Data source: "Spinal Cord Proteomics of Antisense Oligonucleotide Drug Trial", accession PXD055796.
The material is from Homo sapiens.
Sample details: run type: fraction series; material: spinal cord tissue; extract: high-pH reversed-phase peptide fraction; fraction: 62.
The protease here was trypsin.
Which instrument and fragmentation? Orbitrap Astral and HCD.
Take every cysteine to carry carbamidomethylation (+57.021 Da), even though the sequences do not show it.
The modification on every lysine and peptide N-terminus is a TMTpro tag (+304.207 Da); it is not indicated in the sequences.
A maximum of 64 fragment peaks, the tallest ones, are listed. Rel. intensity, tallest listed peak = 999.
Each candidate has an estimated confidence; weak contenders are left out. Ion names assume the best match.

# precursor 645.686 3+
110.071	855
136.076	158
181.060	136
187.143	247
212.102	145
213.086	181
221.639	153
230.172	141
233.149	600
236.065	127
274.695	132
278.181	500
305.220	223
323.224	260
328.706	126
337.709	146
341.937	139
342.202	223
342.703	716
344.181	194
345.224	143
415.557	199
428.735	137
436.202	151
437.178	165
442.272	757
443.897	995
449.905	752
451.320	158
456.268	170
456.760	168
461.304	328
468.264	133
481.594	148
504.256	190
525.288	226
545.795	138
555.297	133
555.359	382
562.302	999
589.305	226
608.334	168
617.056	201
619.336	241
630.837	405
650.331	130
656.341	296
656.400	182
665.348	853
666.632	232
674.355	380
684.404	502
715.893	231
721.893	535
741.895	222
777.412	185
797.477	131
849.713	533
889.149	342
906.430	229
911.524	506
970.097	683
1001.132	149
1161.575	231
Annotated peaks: 110.071 H immonium; 212.102 NP internal; 213.086 PD internal; 221.639 b1²⁺; 233.149 y2; 278.181 b2²⁺; 342.703 b3²⁺; 344.181 y3-H2O; 437.178 PDHS internal; 442.272 b1; 456.268 b5²⁺; 555.359 b2; 562.302 b7²⁺; 630.837 b8²⁺; 656.400 a3; 665.348 b9-H2O²⁺; 674.355 b9²⁺; 684.404 b3; 721.893 b10-H2O²⁺; 797.477 b4; 911.524 b5
Putative peptide: HLEINPDHSIIETL (prob. 99%)
Modified residues: only the fixed ones
Explained intensity: 47%
Backbone bonds with an ion: 9 of 13
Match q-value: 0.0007
Organism: Homo sapiens
Peptide ends: one end was not made by the enzyme